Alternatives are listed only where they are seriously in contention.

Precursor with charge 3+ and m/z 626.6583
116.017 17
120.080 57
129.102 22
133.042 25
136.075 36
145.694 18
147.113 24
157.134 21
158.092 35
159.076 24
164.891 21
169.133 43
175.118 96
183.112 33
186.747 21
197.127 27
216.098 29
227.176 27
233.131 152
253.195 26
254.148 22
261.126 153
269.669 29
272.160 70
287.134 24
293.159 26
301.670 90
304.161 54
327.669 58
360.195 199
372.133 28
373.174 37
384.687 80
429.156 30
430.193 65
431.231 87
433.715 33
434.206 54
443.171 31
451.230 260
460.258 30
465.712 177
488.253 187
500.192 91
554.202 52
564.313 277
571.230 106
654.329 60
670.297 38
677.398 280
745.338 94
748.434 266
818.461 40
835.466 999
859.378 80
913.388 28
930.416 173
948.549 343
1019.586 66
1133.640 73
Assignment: M(ox)LVAGPC(cam)NALSALLFER
Assignment confidence: 99%
Mass error: -0.5 ppm | Intensity explained: 77% | Bond coverage: 14 of 16 | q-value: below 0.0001 | Protein: Carrier superfamily protein (TGME49_208560, S8FC35)
Annotation: 835.466 (y7), 948.549 (y8), 677.398 (y5), 564.313 (y4), 748.434 (y6), 451.230 (y3), 360.195 (b3), 488.253 (b5), 930.416 (b9), 261.126 (b2), 233.131 (a2), 175.118 (y1), 745.338 (b7), 431.231 (b4), 859.378 (b8), 1133.640 (y10), 272.160 (int ALS), 1019.586 (y9), 120.080 (Imm-F), 434.206 (y3-NH3), 304.161 (y2), 158.092 (y1-NH3), 443.171 (int PC(cam)NA), 460.258 (a5), 429.156 (int GPC(cam)N), 913.388 (b9-NH3), 372.133 (int PC(cam)N), 197.127 (b2-CH4SO), 227.176 (int LL), 133.042 (Imm-C(cam)), 287.134 (y2-NH3), 159.076 (int SA), 254.148 (int ALS-H2O)

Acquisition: In terms of species, the sample is from Toxoplasma gondii ME49. Sample conditions: strain: ME49; extract: in-gel tryptic digest. Proteolytic enzyme: trypsin. Acquired on Orbitrap Eclipse.